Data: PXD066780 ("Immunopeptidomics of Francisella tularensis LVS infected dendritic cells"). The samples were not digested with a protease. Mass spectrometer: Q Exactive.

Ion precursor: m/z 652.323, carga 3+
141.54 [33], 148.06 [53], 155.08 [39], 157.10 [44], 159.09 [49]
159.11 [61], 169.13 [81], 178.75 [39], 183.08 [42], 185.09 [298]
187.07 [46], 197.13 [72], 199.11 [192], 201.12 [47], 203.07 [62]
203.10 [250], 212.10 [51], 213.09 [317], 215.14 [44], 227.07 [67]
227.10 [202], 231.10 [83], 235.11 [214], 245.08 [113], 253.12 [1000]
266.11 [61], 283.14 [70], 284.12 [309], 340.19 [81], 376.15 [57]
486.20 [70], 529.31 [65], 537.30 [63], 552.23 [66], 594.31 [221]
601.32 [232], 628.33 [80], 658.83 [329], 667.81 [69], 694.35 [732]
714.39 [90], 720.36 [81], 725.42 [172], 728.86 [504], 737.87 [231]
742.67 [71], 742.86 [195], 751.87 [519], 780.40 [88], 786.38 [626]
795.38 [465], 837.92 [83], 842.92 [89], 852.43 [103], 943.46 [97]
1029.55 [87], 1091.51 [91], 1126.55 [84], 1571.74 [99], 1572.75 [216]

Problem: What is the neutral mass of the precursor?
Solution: 1953.947 Da, obtained as 3 × (m/z − 1.00728).

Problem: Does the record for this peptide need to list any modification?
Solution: No.

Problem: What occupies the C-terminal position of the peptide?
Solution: Serine, written S.

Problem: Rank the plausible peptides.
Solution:
#1 DPAKGRIYQGTEADSIFS - 99%

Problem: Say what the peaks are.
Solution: 253.12 y2 +FS, 213.09 b2 +DP, 284.12 b3 +A, 1029.55 b9, 594.31 b11^2 +GT, 658.83 b12^2 +E, 694.35 b13^2 +A, 751.87 b14^2 +D, 795.38 b15^2 +S, 235.11 y2-H2O, 266.11 b3-H2O, 742.86 b14-H2O^2, 1571.74 b15-H2O, 786.38 b15-H2O^2, 842.92 b16-H2O^2, 185.09 a2, 187.07 internal AD, 201.12 internal SI, 203.07 internal DS, 203.10 internal TE-CO, 231.10 internal TE